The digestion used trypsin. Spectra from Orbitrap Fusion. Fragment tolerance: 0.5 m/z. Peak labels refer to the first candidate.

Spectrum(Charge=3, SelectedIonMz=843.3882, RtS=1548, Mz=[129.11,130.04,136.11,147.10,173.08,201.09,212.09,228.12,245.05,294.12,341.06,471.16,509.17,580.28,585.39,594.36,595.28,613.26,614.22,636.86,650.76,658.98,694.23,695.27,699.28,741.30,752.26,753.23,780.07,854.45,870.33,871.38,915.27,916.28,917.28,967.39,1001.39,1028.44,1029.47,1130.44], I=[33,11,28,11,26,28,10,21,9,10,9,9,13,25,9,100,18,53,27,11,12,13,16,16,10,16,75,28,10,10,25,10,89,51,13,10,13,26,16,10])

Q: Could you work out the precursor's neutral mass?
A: It is 2527.143 Da, since (m/z − 1.00728) × 3 gives that value.

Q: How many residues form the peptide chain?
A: It has 23 residues.

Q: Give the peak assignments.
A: 129.11 -> y1-H2O, 136.11 -> imm. Y, 147.10 -> y1, 173.08 -> a2, 201.09 -> b2, 294.12 -> y2, 509.17 -> y5, 580.28 -> y6, 636.86 -> b11++, 694.23 -> b12++, 695.27 -> y7, 752.26 -> y8, 753.23 -> y8 isotope, 915.27 -> y9, 916.28 -> y9 isotope, 1001.39 -> b18-H2O++, 1028.44 -> y10, 1029.47 -> y10 isotope

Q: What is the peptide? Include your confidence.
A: AEPNMKVEDEEDLLYGDAGSAFK 99%

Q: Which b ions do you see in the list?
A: b2, b11 and b12.

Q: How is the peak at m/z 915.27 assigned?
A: Identity of m/z 915.27: y9 - the last 9 residues (YGDAGSAFK), charge 1+.

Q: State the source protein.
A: Cleavage and polyadenylation specificity factor subunit 1 (Cpsf160, Q9V726, Drosophila melanogaster), residues 740 to 762.